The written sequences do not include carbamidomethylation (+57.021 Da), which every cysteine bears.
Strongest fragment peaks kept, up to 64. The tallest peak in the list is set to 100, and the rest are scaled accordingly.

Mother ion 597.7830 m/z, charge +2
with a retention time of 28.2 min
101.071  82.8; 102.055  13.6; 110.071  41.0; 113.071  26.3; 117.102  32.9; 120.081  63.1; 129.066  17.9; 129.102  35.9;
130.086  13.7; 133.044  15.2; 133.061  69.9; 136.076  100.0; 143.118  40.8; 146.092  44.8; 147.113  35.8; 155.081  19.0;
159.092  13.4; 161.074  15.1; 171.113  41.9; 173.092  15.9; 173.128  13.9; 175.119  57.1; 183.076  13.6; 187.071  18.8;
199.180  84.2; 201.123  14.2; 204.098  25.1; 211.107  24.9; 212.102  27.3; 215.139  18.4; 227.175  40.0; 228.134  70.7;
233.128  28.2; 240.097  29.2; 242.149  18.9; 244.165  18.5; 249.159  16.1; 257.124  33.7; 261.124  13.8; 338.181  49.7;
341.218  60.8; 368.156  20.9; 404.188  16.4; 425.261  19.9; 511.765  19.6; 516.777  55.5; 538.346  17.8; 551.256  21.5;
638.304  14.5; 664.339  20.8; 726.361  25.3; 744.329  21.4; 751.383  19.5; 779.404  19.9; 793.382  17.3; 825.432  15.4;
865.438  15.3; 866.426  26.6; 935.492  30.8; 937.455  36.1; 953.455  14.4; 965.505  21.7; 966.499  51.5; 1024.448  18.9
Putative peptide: VAACELFGGDR (highly likely)
Modifications: only the fixed ones; Calculated mass: 1193.5499 Da; Error: +1.3 ppm; Bond coverage: 7 of 10; Neutral mass: 1193.551 Da; Cleavage: one end was not made by the enzyme; Stretches of unproven order: V1-A2, G8-D10
Peak identities: y1 (175.12) | y4 (404.19) | y5 (551.26) | y6 (664.34) | y7 (793.38) | y9 (1024.45) | b2 (171.11) | b3 (242.15) | a2 (143.12) | imm. E (102.06) | imm. F (120.08) | imm. C(cam) (133.04)

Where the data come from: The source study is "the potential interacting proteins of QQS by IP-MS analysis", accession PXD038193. The sample was sourced from Arabidopsis thaliana. Sample details: material: anthers; time: flower stage 12-15; genotype: wild type; extract: anti-FLAG immunoprecipitation. The digest was prepared with trypsin. The fragmentation method was HCD, and the measurements were made on LTQ.